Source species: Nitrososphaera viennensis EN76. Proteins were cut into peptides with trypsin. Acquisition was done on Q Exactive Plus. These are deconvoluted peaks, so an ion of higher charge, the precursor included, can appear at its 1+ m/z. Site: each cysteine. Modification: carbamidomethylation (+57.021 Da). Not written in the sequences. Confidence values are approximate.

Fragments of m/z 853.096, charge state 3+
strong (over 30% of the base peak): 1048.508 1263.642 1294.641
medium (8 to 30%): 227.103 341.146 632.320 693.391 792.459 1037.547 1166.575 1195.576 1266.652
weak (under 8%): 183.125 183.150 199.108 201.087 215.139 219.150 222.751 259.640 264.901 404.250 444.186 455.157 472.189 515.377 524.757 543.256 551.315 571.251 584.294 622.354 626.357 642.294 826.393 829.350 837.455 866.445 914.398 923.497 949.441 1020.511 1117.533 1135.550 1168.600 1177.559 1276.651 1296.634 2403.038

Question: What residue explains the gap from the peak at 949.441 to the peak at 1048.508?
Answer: Delta = 99.067; match: valine (V) (residue mass 99.068).

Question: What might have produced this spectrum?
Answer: EALDNRYSVFVPENMVAAFKEK (confidence 99%)

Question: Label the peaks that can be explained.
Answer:
1263.642: y11
1294.641: b11
1048.508: b9
1195.576: b10
1266.652: a11
693.391: y6
1037.547: y9
341.146: internal PEN
632.320: y11++
792.459: y7
1166.575: y10
227.103: internal PE
404.250: y3
949.441: b8
1177.559: b10-H2O
199.108: internal PE-CO
923.497: y8
472.189: internal PENM
1020.511: y9-NH3
551.315: y4
571.251: internal PENMV
622.354: y5
524.757: b9++
642.294: internal PENMVA
201.087: b2

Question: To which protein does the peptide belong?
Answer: Putative glyceraldehyde-3-phosphate dehydrogenase, phosphorylating (gap, A0A060HNE8), residues 74 to 95.

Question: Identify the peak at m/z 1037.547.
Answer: m/z 1037.547 is y9: the last 9 residues (NMVAAFKEK), charge 1+.

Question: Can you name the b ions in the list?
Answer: b2, b8, b9, b10 and b11.

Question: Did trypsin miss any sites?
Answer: Cleavage did not occur after R6 and K20; the total is 2.